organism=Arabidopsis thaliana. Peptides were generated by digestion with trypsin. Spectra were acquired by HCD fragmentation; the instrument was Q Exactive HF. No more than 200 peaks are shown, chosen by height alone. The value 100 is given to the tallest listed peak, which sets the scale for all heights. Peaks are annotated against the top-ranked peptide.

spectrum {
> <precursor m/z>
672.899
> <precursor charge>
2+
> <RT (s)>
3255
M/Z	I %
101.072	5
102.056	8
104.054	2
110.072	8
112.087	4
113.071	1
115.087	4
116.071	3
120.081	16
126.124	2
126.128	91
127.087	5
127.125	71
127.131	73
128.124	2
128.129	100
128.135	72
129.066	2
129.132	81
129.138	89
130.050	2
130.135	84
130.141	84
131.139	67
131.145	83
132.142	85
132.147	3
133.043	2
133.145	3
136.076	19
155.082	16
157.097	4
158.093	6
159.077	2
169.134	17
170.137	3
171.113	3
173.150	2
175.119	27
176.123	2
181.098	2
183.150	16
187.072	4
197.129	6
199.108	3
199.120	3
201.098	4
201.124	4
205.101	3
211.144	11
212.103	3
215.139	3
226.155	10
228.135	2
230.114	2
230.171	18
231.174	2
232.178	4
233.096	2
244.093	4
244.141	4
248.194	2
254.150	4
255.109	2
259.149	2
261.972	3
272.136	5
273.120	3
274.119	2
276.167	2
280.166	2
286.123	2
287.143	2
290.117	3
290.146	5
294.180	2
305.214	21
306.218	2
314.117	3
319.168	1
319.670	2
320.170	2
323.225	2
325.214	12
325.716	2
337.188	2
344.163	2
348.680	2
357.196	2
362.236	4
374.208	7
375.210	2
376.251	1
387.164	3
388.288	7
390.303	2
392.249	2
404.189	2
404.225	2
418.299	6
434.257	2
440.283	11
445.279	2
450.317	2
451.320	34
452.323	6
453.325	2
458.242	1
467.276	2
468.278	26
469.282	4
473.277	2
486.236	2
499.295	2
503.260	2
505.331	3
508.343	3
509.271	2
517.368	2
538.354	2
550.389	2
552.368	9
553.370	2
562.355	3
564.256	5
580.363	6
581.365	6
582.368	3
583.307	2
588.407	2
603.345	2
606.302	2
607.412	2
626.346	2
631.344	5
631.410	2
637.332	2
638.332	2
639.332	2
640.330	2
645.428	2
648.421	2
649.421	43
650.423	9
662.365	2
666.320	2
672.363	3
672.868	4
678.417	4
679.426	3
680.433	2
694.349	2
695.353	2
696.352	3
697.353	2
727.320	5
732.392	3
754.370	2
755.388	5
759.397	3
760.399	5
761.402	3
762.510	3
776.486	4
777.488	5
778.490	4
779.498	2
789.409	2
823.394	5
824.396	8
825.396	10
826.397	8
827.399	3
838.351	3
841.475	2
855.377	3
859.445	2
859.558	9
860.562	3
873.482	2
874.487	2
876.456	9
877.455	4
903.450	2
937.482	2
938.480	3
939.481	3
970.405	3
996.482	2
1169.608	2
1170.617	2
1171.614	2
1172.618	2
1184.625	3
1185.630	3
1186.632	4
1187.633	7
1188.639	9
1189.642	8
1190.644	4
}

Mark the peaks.
128.13 (reporter), 126.13 (reporter), 129.14 (reporter), 132.14 (reporter), 130.14 (reporter), 130.14 (reporter), 131.15 (reporter), 129.13 (reporter), 127.13 (reporter), 128.14 (reporter), 127.13 (reporter), 131.14 (reporter), 649.42 (y3), 451.32 (y1), 305.21 (whole tag), 650.42 (y3 M+1), 859.56 (y5), 552.37 (y2), 452.32 (y1 M+1), 762.51 (y4), 205.10 (a2), 860.56 (y5 M+1), 132.15 (reporter), 133.15 (reporter), 290.12 (b3), 631.41 (y3-H2O), 104.05 (immonium M), 233.10 (b2), 128.12 (reporter), 486.24 (b5), 306.22 (whole tag M+1), 453.33 (y1 M+2), 126.12 (reporter), 553.37 (y2 M+1), 458.24 (a5)

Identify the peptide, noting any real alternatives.
#1 TMGPVPLPTK[TMTpro] (99%)

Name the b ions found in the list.
b2, b3 and b5.

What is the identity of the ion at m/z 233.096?
What appears at m/z 233.096 is b2, namely the first 2 residues (TM), charge 1+.

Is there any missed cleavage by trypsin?
No.